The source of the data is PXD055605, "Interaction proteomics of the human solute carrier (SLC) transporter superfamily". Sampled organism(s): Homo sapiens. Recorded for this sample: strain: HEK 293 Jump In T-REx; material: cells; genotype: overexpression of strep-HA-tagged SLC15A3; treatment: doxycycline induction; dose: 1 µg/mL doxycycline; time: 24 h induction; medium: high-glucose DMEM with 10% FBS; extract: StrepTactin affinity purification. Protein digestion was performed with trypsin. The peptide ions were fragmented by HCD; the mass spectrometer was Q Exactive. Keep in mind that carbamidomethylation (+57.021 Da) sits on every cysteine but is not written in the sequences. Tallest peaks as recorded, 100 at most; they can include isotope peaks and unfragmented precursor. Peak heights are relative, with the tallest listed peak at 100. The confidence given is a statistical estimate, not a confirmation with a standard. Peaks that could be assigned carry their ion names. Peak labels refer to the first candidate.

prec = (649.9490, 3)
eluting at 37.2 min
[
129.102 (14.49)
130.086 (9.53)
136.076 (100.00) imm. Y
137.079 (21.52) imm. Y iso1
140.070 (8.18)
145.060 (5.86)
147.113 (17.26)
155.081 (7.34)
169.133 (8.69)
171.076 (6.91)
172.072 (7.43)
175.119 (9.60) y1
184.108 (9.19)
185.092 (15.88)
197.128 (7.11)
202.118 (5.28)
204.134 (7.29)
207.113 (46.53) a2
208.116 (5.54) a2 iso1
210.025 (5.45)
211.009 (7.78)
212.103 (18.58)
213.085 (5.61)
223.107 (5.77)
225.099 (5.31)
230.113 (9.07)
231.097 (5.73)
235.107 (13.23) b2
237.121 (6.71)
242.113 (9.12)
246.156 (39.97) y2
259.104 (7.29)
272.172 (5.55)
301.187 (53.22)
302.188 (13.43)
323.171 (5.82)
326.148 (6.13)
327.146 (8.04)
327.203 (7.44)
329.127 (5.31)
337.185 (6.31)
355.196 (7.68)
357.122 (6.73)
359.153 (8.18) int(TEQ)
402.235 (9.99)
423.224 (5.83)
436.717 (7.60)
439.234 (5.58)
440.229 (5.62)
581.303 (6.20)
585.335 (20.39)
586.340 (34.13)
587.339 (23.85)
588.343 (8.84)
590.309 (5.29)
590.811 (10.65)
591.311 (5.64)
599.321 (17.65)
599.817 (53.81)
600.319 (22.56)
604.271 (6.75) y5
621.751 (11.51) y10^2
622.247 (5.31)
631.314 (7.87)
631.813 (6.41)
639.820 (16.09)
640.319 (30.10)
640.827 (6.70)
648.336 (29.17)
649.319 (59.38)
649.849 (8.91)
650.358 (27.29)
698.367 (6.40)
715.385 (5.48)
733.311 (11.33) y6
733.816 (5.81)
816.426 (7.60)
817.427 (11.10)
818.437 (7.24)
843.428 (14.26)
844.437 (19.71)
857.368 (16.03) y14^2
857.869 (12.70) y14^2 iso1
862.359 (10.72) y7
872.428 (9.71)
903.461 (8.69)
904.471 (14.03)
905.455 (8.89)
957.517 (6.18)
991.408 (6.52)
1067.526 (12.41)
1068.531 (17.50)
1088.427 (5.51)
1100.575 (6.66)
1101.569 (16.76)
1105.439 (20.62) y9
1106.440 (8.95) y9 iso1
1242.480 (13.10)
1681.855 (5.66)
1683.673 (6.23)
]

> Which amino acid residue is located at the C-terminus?
R, arginine.

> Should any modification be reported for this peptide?
Modifications to report: none.

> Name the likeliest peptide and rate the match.
1) AYTEQLHNEEENEDAR 99%

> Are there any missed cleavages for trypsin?
None were missed.